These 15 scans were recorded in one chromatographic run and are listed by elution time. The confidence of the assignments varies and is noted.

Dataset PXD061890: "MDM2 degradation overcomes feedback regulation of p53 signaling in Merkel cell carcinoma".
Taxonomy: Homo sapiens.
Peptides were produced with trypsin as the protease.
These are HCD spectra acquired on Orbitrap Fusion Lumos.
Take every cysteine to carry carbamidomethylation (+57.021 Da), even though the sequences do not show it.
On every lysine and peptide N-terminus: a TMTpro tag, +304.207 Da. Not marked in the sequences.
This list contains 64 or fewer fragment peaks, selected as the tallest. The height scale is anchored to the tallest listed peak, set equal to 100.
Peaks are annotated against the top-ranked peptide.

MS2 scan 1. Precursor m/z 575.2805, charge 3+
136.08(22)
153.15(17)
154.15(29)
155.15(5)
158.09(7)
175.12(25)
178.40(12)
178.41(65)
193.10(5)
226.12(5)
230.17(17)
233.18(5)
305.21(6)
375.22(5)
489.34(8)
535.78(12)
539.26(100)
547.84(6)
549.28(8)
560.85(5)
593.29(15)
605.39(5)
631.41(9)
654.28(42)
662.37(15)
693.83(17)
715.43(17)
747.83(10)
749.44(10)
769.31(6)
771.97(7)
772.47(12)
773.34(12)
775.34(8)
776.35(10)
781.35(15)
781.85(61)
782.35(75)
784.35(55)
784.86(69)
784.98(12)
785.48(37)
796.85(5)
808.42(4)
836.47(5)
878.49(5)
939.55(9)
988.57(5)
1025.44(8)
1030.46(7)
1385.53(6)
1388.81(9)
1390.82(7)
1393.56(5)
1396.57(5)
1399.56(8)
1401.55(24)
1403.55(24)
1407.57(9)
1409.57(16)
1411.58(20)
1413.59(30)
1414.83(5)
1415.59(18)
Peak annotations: nothing assigned
Match: none found

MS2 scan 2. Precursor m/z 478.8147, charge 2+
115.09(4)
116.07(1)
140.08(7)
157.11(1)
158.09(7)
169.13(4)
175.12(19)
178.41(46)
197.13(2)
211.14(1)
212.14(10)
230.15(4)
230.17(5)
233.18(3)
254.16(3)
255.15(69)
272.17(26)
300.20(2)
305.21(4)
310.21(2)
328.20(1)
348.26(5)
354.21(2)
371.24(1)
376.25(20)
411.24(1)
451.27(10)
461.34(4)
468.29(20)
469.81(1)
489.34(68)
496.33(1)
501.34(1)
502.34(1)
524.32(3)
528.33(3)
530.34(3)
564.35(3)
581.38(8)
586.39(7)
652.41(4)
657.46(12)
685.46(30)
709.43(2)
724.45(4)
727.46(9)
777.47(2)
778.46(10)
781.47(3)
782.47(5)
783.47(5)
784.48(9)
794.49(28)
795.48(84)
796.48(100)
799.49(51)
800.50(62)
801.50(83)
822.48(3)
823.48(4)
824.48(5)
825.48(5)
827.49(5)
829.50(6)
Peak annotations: nothing assigned
Match: not identified

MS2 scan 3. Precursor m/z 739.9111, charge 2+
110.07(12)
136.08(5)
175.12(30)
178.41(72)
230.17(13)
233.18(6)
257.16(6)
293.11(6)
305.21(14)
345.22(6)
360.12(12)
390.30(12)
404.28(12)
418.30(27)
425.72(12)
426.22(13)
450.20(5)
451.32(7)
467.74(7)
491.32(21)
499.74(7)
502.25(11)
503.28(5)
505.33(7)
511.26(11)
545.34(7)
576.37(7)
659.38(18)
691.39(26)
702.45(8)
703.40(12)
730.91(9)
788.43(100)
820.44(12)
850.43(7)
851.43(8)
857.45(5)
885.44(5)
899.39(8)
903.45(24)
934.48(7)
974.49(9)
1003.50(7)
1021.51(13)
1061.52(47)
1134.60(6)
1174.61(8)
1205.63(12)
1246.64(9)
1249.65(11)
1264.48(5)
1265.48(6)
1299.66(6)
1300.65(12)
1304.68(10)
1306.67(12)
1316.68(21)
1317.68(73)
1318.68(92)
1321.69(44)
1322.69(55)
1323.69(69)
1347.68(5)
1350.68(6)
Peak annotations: nothing assigned
Match: not identified

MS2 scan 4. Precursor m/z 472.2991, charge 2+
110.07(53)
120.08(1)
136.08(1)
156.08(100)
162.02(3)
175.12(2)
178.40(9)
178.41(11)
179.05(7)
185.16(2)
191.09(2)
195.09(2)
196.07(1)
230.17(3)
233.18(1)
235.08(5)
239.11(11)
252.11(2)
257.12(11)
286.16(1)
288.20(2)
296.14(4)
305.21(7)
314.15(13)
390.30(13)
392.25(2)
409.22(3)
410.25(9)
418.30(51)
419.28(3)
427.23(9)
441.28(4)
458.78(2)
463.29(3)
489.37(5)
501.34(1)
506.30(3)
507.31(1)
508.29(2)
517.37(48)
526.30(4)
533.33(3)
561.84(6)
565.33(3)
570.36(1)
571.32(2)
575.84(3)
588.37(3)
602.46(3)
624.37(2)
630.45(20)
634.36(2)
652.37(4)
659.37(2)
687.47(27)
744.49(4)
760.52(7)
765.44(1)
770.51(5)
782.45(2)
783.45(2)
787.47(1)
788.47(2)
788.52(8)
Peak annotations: nothing assigned
Match: none found

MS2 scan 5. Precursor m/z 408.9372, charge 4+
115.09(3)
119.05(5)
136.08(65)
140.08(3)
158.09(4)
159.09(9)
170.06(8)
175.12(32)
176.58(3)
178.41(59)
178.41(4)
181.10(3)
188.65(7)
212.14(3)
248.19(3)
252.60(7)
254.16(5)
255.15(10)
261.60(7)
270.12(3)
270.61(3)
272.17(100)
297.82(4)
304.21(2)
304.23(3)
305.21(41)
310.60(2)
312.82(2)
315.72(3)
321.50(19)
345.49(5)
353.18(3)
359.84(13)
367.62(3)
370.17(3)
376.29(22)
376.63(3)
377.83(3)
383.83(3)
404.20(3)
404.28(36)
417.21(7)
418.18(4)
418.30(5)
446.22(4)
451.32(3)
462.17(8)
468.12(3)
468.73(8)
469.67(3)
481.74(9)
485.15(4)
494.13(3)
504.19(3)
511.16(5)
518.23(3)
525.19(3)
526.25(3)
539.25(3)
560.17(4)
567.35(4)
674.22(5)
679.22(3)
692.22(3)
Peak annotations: nothing assigned
Match: unidentified

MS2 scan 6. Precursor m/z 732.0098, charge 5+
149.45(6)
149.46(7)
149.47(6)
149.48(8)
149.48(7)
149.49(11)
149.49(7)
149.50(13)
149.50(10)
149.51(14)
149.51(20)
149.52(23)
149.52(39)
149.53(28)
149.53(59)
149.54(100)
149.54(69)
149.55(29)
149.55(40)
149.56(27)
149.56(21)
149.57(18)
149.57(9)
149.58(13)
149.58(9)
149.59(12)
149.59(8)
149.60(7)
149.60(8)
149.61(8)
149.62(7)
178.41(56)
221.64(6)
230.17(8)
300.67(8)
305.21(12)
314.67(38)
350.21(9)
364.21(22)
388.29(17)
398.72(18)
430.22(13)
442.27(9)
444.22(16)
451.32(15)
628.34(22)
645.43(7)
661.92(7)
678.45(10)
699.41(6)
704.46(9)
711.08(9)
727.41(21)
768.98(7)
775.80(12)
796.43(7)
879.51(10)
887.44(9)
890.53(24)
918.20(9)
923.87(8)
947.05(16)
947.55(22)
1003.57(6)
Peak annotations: nothing assigned
Match: unknown

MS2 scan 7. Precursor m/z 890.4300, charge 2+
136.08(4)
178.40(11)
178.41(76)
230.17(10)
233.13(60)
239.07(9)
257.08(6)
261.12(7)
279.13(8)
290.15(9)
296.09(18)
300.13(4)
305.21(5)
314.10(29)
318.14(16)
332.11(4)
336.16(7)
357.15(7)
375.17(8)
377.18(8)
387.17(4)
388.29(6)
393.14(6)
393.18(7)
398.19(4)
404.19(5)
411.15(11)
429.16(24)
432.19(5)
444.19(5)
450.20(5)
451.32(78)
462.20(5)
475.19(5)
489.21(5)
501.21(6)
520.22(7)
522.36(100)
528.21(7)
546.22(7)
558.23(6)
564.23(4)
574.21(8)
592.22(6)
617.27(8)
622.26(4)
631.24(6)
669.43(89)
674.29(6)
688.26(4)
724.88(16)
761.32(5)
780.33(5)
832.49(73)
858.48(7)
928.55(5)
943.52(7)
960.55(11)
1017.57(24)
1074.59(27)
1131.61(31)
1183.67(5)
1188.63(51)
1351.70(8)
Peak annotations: nothing assigned
Match: unknown

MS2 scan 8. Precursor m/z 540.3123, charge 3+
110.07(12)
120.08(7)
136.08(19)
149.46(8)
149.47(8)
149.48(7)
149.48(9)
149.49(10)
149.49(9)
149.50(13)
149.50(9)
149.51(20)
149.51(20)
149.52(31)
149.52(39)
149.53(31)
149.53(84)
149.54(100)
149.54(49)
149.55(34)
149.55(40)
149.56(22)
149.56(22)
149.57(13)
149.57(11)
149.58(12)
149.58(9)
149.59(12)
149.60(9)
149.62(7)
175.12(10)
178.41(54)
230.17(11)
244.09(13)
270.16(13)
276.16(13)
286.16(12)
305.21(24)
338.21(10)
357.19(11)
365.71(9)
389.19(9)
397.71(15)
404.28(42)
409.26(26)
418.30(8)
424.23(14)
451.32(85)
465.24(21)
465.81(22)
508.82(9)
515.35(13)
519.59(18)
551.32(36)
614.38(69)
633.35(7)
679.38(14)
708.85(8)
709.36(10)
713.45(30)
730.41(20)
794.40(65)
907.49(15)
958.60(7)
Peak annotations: nothing assigned
Match: no peptide assigned

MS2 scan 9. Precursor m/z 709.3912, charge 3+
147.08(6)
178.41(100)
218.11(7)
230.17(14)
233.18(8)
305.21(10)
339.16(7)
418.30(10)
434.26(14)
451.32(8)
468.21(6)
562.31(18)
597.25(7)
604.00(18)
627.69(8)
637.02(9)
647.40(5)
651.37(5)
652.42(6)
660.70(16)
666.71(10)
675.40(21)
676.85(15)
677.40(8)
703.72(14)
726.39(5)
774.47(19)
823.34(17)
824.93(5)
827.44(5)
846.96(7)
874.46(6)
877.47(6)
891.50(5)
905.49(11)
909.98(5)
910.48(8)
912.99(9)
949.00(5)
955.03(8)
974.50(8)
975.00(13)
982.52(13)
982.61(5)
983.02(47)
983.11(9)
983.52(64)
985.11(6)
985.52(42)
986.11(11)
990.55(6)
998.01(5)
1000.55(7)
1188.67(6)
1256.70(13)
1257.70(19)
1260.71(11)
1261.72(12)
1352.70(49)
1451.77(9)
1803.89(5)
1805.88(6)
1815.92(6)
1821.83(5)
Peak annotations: nothing assigned
Match: unassigned

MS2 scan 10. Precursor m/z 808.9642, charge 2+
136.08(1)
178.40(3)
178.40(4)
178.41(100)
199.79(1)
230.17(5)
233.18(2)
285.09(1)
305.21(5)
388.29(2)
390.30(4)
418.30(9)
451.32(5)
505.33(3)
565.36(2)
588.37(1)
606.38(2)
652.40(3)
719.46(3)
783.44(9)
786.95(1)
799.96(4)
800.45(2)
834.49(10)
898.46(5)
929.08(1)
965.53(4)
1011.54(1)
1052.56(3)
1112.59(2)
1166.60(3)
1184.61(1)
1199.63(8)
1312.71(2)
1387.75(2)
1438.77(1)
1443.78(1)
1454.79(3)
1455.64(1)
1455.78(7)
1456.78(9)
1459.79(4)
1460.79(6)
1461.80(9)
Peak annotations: nothing assigned
Match: unassigned

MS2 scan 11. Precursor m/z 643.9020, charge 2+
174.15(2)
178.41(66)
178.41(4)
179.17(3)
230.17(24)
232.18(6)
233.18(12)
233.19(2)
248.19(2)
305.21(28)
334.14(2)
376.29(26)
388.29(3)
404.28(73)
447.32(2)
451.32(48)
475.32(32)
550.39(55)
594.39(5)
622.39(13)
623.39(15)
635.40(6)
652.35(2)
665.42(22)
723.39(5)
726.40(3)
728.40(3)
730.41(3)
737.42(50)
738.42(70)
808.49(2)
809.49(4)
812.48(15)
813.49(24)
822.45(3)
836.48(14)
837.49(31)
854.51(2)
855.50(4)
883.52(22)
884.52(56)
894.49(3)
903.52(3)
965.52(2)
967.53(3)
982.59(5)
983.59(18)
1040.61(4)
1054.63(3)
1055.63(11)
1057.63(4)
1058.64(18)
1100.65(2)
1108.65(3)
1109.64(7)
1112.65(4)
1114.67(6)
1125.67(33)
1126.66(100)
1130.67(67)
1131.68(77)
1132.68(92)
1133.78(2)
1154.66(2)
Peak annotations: nothing assigned
Match: no peptide assigned

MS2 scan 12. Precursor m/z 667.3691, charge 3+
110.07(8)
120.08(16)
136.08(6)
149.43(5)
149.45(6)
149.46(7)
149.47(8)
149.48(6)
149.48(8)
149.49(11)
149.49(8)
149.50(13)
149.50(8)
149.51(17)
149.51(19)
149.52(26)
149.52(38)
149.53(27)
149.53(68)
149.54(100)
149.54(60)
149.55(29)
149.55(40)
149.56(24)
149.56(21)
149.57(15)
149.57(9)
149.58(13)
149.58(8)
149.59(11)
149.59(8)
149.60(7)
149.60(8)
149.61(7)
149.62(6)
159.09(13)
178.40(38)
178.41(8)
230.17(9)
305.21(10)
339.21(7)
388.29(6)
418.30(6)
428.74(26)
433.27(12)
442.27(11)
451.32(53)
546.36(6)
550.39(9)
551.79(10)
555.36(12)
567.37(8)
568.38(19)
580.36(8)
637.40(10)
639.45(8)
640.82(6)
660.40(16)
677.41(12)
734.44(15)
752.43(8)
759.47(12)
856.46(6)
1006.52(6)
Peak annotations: nothing assigned
Match: unknown

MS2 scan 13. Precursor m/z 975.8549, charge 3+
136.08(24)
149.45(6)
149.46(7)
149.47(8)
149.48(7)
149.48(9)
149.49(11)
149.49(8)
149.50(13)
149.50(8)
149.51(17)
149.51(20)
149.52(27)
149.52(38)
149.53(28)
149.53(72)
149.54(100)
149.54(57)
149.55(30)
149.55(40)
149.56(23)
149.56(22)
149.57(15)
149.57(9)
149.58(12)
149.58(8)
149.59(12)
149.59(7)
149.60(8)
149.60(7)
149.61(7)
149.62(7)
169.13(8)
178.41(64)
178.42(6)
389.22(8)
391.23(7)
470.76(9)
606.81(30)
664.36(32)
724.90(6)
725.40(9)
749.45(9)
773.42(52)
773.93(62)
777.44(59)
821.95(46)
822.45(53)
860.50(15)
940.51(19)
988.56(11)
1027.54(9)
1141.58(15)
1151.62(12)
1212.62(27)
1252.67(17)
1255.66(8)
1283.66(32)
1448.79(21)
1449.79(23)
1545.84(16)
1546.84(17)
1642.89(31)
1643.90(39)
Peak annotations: nothing assigned
Match: no confident match

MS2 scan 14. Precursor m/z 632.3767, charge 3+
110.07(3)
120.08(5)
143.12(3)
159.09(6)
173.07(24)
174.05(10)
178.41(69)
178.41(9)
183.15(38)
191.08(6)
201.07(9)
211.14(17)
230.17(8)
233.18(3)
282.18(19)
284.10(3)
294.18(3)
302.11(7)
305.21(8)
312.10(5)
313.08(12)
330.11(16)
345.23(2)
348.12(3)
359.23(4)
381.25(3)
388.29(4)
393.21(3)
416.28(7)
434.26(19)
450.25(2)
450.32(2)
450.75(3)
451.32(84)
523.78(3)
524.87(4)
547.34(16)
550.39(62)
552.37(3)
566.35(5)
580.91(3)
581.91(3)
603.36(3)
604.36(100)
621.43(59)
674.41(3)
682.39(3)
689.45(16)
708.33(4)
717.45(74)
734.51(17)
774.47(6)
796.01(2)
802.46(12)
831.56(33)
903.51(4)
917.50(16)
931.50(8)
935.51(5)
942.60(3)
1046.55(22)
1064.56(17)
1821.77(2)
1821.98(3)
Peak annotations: nothing assigned
Match: unidentified

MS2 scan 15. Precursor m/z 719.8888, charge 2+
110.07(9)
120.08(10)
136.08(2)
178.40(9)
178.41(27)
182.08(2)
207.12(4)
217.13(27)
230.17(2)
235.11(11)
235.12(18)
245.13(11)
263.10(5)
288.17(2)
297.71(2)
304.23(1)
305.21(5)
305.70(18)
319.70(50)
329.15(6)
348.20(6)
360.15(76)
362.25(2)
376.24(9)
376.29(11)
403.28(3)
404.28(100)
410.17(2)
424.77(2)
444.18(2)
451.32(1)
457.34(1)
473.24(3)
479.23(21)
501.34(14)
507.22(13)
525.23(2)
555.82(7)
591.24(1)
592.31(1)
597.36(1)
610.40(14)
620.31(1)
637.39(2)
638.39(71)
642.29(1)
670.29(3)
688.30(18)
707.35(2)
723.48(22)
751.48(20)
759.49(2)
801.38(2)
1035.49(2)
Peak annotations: nothing assigned
Match: unassigned